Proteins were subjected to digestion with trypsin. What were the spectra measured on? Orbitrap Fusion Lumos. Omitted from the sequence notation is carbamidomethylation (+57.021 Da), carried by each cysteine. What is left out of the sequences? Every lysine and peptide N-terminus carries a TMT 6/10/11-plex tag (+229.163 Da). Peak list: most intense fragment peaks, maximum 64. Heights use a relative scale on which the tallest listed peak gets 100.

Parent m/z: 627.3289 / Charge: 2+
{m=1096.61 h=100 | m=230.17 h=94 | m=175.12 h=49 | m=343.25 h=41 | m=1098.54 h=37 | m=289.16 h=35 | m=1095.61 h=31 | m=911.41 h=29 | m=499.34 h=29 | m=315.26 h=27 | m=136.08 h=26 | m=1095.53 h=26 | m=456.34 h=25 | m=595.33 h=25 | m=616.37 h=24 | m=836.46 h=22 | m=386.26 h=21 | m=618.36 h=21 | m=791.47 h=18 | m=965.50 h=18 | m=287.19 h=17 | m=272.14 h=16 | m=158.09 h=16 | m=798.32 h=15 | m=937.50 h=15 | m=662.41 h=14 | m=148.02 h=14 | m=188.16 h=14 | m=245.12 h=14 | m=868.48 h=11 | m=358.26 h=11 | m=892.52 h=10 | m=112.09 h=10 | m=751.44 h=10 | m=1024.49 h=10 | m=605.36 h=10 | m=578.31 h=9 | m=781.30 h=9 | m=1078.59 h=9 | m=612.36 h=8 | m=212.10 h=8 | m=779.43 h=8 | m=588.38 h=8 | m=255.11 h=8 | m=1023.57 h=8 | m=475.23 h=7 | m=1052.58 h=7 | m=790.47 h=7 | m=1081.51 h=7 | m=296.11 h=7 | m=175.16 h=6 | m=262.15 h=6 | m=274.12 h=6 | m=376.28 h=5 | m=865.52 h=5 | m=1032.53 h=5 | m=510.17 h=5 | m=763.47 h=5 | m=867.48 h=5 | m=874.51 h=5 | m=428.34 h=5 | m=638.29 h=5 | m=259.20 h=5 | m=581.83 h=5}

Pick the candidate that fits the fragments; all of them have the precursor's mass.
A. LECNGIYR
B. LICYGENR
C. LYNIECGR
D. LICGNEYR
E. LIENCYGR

Answer: B
How many b and y ions match? 3 for A, 12 for B, 3 for C, 7 for D and 5 for E.

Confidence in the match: 0.99
Fragment assignments: {"intact tag": 230.17, "y1": 175.12, "b1": 343.25, "y2": 289.16, "y7": 911.41, "a1": 315.26, "immonium Y": 136.08, "b2": 456.34, "b3": 616.37, "b5": 836.46, "b6": 965.50, "y2-NH3": 272.14, "y1-NH3": 158.09, "y6": 798.32, "a6": 937.50, "immonium R-NH3": 112.09, "a4": 751.44, "y6-NH3": 781.30, "b4": 779.43, "a3": 588.38, "y4": 475.23, "internal CYGE": 510.17, "a2": 428.34, "y5": 638.29}